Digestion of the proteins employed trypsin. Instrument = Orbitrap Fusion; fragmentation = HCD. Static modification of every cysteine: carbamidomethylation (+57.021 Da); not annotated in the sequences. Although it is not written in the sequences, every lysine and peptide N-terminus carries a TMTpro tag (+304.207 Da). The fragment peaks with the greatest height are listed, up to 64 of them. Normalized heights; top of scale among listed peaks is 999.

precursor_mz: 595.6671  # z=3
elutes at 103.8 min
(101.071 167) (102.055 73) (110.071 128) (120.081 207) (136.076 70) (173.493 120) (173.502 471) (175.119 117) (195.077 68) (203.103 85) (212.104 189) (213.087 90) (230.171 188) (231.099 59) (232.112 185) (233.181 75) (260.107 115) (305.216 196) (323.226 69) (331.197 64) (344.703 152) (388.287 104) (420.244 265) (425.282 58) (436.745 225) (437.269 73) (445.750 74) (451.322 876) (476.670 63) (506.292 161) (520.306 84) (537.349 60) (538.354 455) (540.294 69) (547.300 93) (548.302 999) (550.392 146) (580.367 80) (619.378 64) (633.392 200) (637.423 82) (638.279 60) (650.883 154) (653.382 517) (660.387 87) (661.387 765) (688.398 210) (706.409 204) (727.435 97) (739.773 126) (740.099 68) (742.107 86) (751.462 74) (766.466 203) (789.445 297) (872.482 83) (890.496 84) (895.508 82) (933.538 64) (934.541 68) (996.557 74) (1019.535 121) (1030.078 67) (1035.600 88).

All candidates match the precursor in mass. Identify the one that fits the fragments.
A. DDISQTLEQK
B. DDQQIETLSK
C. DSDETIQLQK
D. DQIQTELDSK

D

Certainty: 99%
Peaks accounted for: 548.302 is b2+, 451.322 is y1+, 661.387 is b3+, 653.382 is y3+, 538.354 is y2+, 789.445 is b4+, 420.244 is b1+, 766.466 is y4+, 633.392 is a3+, 305.216 is whole tag, 101.071 is imm. Q, 1019.535 is b6+, 213.087 is TE-H2O internal, 203.103 is TE-CO internal, 520.306 is a2+, 890.496 is b5+, 872.482 is b5-H2O+, 895.508 is y5+, 996.557 is y6+, 102.055 is imm. E, 231.099 is TE internal